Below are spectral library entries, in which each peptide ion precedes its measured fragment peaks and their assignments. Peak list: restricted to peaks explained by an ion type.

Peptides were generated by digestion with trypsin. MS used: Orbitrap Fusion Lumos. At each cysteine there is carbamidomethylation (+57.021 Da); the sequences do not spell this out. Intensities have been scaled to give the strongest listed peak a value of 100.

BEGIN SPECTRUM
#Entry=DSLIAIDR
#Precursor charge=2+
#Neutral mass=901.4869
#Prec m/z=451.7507
| ProductMz | I(rel) | assignment |
| :--- | :--- | :--- |
| 157.1323 | 4 | internal IA-CO |
| 158.0919 | 3 | y1-NH3 |
| 173.1272 | 4 | internal SL-CO |
| 175.0712 | 13 | a2 |
| 175.1186 | 31 | y1 |
| 185.0559 | 5 | b2-H2O |
| 185.1271 | 3 | internal IA |
| 199.1802 | 11 | internal LI-CO |
| 201.1229 | 2 | internal SL |
| 203.0656 | 14 | b2 |
| 227.1748 | 3 | internal LI |
| 273.1187 | 11 | y2-NH3 |
| 288.1550 | 2 | a3 |
| 290.1454 | 4 | y2 |
| 298.1390 | 35 | b3-H2O |
| 316.1496 | 8 | b3 |
| 386.2014 | 4 | y3-NH3 |
| 403.2286 | 18 | y3 |
| 457.2383 | 3 | y4-NH3 |
| 474.2657 | 100 | y4 |
| 570.3193 | 2 | y5-NH3 |
| 587.3498 | 82 | y5 |
| 700.4339 | 22 | y6 |
END SPECTRUM
Confidence: very high, 99%

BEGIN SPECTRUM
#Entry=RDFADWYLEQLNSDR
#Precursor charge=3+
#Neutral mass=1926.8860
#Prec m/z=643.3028
| ProductMz | I(rel) | assignment |
| :--- | :--- | :--- |
| 136.0755 | 67 | imm Y |
| 159.0913 | 100 | imm W |
| 175.1185 | 41 | y1 |
| 491.2206 | 44 | y4 |
| 604.3032 | 36 | y5 |
| 605.2650 | 82 | b5 |
| 715.3373 | 17 | y6-NH3 |
| 732.3619 | 45 | y6 |
| 791.3442 | 88 | b6 |
| 861.4054 | 69 | y7 |
| 926.4141 | 25 | a7 |
| 954.4063 | 59 | b7 |
| 974.4888 | 35 | y8 |
END SPECTRUM
Confidence: very high, 99%

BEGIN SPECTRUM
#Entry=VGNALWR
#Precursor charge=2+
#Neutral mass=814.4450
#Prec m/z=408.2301
| ProductMz | I(rel) | assignment |
| :--- | :--- | :--- |
| 129.1020 | 10 | a2 |
| 157.0967 | 12 | b2 |
| 158.0917 | 5 | y1-NH3 |
| 159.0914 | 4 | imm W |
| 172.0713 | 3 | internal GN |
| 175.1186 | 16 | y1 |
| 186.0869 | 2 | internal NA |
| 243.1084 | 7 | internal GNA |
| 271.1396 | 7 | b3 |
| 300.1689 | 3 | internal LW |
| 342.1778 | 2 | b4 |
| 344.1708 | 13 | y2-NH3 |
| 356.1926 | 3 | internal GNAL |
| 361.1973 | 20 | y2 |
| 457.2541 | 3 | y3-NH3 |
| 474.2809 | 20 | y3 |
| 545.3181 | 22 | y4 |
| 642.3334 | 5 | y5-NH3 |
| 659.3604 | 34 | y5 |
| 699.3558 | 23 | y6-NH3 |
| 716.3820 | 100 | y6 |
END SPECTRUM
Confidence: very high, 99%

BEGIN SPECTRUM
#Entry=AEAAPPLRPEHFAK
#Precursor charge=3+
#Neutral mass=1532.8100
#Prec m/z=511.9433
| ProductMz | I(rel) | assignment |
| :--- | :--- | :--- |
| 102.0548 | 11 | imm E |
| 110.0711 | 18 | imm H |
| 120.0806 | 9 | imm F |
| 129.1022 | 8 | y1-H2O |
| 130.0858 | 4 | y1-NH3 |
| 147.1124 | 7 | y1 |
| 173.0917 | 41 | a2 |
| 201.0866 | 40 | b2 |
| 218.1493 | 10 | y2 |
| 227.1024 | 4 | internal PE |
| 272.1232 | 19 | b3 |
| 365.2158 | 6 | y3 |
| 587.3294 | 4 | y10-H2O++ |
| 690.3906 | 4 | internal PPLRPE |
| 728.3658 | 4 | y6 |
| 789.4248 | 7 | b8-NH3 |
| 886.4808 | 8 | b9-NH3 |
| 1094.6089 | 26 | y9 |
| 1174.6431 | 10 | y10-NH3 |
| 1191.6598 | 100 | y10 |
| 1262.7006 | 13 | y11 |
| 1333.7329 | 24 | y12 |
END SPECTRUM
Confidence: very high, 99%

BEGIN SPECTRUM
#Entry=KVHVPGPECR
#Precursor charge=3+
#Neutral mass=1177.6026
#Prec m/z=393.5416
| ProductMz | I(rel) | assignment |
| :--- | :--- | :--- |
| 110.0711 | 100 | imm H |
| 158.0925 | 19 | y1-NH3 |
| 175.1187 | 94 | y1 |
| 281.1263 | 19 | y4++ |
| 335.1475 | 39 | y2 |
| 347.2175 | 16 | b3-H2O |
| 348.2037 | 22 | b3-NH3 |
| 365.2291 | 35 | b3 |
| 464.1937 | 21 | y3 |
| 561.2442 | 57 | y4 |
| 618.2654 | 94 | y5 |
| 715.3193 | 42 | y6 |
END SPECTRUM
Confidence: very high, 99%